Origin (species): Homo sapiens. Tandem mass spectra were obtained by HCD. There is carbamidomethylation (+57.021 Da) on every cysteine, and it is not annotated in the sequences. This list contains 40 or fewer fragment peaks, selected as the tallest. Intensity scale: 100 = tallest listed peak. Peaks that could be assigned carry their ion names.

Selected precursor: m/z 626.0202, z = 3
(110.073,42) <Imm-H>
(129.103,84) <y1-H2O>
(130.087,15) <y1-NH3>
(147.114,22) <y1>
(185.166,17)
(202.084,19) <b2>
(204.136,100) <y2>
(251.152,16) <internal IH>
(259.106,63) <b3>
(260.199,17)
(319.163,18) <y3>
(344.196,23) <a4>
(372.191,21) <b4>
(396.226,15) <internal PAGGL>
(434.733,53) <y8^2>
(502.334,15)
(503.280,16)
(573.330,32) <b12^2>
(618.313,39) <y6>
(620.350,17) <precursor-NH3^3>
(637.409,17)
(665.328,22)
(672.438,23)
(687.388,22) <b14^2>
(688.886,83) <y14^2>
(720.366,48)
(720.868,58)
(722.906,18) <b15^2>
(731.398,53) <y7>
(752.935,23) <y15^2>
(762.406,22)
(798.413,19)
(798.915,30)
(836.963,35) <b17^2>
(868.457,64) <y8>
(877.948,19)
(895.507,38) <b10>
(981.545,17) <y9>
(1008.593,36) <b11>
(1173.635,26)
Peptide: SNGLKPAGGLIHLDALDGK
Reliability: near certain, 99%
Modified residues: none
Calculated mass: 1875.0214 Da
Precursor mass error: +9.2 ppm
Intensity explained: 73%
Bonds covered: 13 of 18
Protein: MAP7 domain-containing protein 2 (MAP7D2, Q96T17)
Residues: 615-633
Organism: Homo sapiens
Order not shown by the fragments: S1-N2, P6-L10